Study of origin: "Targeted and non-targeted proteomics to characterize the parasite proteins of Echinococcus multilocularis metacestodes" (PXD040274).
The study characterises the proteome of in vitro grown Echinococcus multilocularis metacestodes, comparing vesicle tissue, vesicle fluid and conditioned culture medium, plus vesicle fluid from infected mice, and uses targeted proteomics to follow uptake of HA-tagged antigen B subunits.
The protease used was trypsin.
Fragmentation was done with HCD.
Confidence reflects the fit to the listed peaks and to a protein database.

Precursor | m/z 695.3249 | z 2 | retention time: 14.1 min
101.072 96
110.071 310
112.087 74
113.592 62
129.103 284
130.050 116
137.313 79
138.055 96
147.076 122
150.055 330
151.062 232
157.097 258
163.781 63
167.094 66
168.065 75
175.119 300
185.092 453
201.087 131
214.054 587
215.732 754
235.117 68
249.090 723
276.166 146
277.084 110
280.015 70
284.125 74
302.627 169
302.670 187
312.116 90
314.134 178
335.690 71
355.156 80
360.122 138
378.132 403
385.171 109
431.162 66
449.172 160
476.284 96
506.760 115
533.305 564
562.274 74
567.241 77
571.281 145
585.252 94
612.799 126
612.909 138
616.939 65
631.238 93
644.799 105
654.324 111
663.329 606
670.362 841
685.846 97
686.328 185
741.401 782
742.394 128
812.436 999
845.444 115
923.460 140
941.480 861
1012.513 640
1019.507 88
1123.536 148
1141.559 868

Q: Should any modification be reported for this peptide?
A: Yes: oxidation on M2.

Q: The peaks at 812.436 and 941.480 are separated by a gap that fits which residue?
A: The gap equals 129.044 and corresponds to glutamate (E), which has a residue mass of 129.043.

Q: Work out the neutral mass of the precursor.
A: 1388.635 Da, the result of (m/z minus 1.00728) times 2.

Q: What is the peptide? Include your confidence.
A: TM(+15.99)EAEAAHGTVTR (prob. 99%)

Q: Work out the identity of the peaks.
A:
- 110.07: Imm-H
- 112.09: Imm-R-NH3
- 175.12: y1+
- 185.09: b2-CH4SO+
- 201.09: int(EA)
- 249.09: b2+
- 276.17: y2+
- 277.08: int(M(+15.99)E)
- 314.13: b3-CH4SO+
- 335.69: y6++
- 360.12: b3-H2O+
- 378.13: b3+
- 385.17: b4-CH4SO+
- 431.16: b4-H2O+
- 449.17: b4+
- 476.28: y4+
- 506.76: y10++
- 533.31: y5+
- 562.27: y11-H2O++
- 571.28: y11++
- 585.25: b6-CH4SO+
- 612.80: y12-CH4SO++
- 631.24: b6-H2O+
- 644.80: y12++
- 663.33: parent-CH4SO++
- 670.36: y6+
- 741.40: y7+
- 812.44: y8+
- 923.46: y9-H2O+
- 941.48: y9+
- 1012.51: y10+
- 1123.54: y11-H2O+
- 1141.56: y11+

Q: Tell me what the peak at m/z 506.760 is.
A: m/z 506.760: y10++, the last 10 residues (AEAAHGTVTR), charge 2+.